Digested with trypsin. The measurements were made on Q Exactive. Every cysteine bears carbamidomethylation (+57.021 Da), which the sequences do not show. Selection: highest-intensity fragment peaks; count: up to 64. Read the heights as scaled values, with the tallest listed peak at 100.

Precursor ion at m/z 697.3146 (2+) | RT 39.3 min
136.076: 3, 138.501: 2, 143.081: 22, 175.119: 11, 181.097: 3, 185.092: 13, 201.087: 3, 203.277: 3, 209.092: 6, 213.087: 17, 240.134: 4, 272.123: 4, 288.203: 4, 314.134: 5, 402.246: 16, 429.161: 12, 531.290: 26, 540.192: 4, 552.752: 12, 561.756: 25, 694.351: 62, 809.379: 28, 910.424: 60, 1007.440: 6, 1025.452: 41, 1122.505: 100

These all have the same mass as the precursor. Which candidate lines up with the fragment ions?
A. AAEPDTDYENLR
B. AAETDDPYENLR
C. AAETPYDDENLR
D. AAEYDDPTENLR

(A)
Number of matched b and y ions: 12 for A, 9 for B, 8 for C and 8 for D.

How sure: near certain, 99%
Labelled peaks: y9 (1122.505), y5 (694.351), y7 (910.424), y8 (1025.452), y6 (809.379), y4 (531.290), y9^2 (561.756), b2 (143.081), int(PD) (213.087), y3 (402.246), int(PD-CO) (185.092), y9-H2O^2 (552.752), int(PDTD) (429.161), y1 (175.119), y8-H2O (1007.440), int(PDT) (314.134), y2 (288.203), b3 (272.123), int(AE) (201.087), immonium Y (136.076)